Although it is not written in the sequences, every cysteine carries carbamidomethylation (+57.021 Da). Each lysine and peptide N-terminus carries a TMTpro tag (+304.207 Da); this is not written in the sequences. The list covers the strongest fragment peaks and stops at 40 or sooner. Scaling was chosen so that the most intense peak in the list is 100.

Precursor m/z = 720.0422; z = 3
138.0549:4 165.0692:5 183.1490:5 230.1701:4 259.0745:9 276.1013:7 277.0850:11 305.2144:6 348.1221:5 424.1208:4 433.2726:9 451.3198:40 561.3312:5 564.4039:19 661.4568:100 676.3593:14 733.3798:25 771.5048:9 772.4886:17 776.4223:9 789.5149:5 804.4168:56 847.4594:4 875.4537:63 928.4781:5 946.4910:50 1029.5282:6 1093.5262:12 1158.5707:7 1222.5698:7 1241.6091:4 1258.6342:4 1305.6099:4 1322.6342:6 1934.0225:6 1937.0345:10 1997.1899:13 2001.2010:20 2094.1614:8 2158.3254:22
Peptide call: QQDGAAAM[+15.9949]EM[+15.9949]QPLK
Posterior probability: 99%
Calculated monoisotopic mass: 2157.1055 Da | Precursor mass error: -0.3 ppm | Intensity explained: 82% | Bond coverage: 13 of 13 | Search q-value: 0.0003 | Protein match: Plasma membrane calcium-transporting ATPase 2 (Atp2b2, P11506) | Location: 350-363 | Order not fixed by the main ion series: none
What each peak is: y1 (451.32), y2 (564.40), y3 (661.46), y4 (789.51), b1 (433.27), b2 (561.33), b3 (676.36), b4 (733.38), b5 (804.42), b6 (875.45), b7 (946.49), b8 (1093.53), b9 (1222.57), y4-H2O (771.50), y4-NH3 (772.49), b7-H2O (928.48), b8-CH4SO (1029.53), b9-CH4SO (1158.57), b10-CH4SO (1305.61), a5 (776.42), a6 (847.46), int(M[+15.9949]E-H2O) (259.07), int(M[+15.9949]Q) (276.10), int(M[+15.9949]E) (277.09), int(AM[+15.9949]E) (348.12), int(M[+15.9949]EM[+15.9949]) (424.12), intact tag (305.21)

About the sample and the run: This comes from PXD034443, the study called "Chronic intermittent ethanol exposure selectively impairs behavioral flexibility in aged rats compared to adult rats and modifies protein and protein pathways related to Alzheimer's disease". The material is from Rattus norvegicus. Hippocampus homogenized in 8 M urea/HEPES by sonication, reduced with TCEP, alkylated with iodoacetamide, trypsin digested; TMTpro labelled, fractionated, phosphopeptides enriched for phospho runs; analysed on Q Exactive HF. Recorded for this sample: material: hippocampus; time: aged (70 weeks old at start); tmt mix: ethanol gavage and water gavage rats; fraction: 17. enzyme=trypsin. Instrument | Q Exactive HF.